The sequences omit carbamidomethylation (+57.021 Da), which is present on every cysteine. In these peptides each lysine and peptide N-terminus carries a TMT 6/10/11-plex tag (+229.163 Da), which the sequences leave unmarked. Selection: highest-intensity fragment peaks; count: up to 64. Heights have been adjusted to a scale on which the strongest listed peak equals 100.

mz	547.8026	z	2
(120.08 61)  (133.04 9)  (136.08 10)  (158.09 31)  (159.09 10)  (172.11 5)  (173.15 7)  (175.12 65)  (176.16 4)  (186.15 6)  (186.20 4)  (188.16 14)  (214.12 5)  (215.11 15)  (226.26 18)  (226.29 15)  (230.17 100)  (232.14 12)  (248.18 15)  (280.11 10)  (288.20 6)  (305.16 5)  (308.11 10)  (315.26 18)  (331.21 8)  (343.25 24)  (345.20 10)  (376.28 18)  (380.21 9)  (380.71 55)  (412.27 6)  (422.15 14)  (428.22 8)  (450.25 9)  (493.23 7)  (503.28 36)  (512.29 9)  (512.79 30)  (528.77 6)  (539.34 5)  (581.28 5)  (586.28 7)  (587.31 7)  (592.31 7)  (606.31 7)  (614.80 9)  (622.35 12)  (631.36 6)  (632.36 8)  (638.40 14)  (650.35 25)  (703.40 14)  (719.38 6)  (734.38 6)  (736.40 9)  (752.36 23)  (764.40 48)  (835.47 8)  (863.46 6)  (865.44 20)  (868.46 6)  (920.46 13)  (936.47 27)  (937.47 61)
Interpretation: LCFNVGR, probability 99%
Modified residues: only the fixed ones
Chemical formula: C45[13C]4H80N13[15N]O12S
Backbone bonds with an ion: 6 of 6
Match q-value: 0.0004
Organism: Homo sapiens
Observed mass: 1093.591 Da
Order not fixed by the main ion series: none
Peak identities: immonium F at 120.08; immonium C(cam) at 133.04; y1-NH3 at 158.09; y1 at 175.12; y2-NH3 at 215.11; intact tag at 230.17; y2 at 232.14; a1 at 315.26; y3 at 331.21; b1 at 343.25; internal CFN at 422.15; y4-NH3 at 428.22; b2 at 503.28; y5 at 592.31; a3 at 622.35; b3 at 650.35; a4 at 736.40; y6 at 752.36; b4 at 764.40; a5 at 835.47; b5 at 863.46

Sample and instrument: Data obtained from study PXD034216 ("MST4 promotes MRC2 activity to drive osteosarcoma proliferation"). The biological material was derived from Homo sapiens. Recorded for this sample: strain: SaOS-2; material: osteosarcoma cells; tmt mix: MST4 overexpression and empty vector control, three replicates each. The proteins had been digested by trypsin. Peptides were fragmented with HCD and the spectra were recorded on Orbitrap Fusion.